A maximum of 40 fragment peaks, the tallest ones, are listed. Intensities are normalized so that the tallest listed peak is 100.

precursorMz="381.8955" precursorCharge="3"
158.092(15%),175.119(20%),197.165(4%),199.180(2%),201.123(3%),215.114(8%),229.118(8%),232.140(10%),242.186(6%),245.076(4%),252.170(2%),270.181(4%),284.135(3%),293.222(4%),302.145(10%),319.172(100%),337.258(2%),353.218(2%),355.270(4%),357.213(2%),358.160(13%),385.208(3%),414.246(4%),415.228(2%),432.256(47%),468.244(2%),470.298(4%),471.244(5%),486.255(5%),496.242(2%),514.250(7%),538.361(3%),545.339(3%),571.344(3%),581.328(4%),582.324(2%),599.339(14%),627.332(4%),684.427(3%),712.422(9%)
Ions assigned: 175.119 y_1+ +R, 232.140 y_2+ +G, 319.172 y_3+ +S, 432.256 y_4+ +I, 545.339 y_5+ +L, 242.186 b_2+ +LK, 355.270 b_3+ +L, 470.298 b_4+ +D, 599.339 b_5+ +E, 712.422 b_6+ +L, 158.092 y_1-NH3+, 215.114 y_2-NH3+, 302.145 y_3-NH3+, 414.246 y_4-H2O+, 415.228 y_4-NH3+, 337.258 b_3-H2O+, 581.328 b_5-H2O+, 571.344 a_5+, 684.427 a_6+, 201.123 IS internal, 229.118 LD internal, 245.076 DE internal, 357.213 KLD internal, 358.160 LDE internal, 471.244 LDEL internal, 486.255 KLDE internal
Putative peptide: LKLDELISGR (99%)
Chemical formula: C50H90N14O16
Matched intensity: 87%
Cleavages seen: 8 of 9
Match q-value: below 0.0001
Taxon: Ruegeria pomeroyi
Order not shown by the fragments: L1-K2

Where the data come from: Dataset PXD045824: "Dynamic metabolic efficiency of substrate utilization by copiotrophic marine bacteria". Species in the dataset: Alteromonas macleodii and Ruegeria pomeroyi DSS-3. Sample details: strain: DSS-3; material: cells; medium: glucose + acetate. Protease for the digest: trypsin. Spectra from Orbitrap Fusion.